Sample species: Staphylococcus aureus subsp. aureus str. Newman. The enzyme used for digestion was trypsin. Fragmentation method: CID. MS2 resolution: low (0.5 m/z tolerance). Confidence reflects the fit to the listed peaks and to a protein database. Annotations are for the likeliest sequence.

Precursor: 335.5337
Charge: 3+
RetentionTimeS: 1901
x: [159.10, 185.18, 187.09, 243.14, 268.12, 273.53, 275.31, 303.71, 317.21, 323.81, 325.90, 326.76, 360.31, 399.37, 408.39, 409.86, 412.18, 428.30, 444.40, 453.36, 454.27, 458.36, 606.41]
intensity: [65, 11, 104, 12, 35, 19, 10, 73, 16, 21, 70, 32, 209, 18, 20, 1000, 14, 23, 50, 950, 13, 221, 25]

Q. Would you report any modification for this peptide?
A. Yes, report a heavy SILAC label on R9.

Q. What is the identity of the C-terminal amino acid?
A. R, that is, arginine.

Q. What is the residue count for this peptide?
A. Peptide length = 9 residues.

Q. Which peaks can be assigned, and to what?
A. 606.41 -> y5 | 303.71 -> y5 2+ | 360.31 -> y6 2+ | 409.86 -> y7 2+ | 453.36 -> y8 2+ | 187.09 -> b2 | 444.40 -> y8-H2O 2+ | 159.10 -> a2

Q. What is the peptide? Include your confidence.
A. VSVLGHVQR[+10.0083], very high, 99%

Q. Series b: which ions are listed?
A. b2.

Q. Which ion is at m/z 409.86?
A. The ion at m/z 409.86 is y7 2+, corresponding to the last 7 residues (VLGHVQR), charge 2+.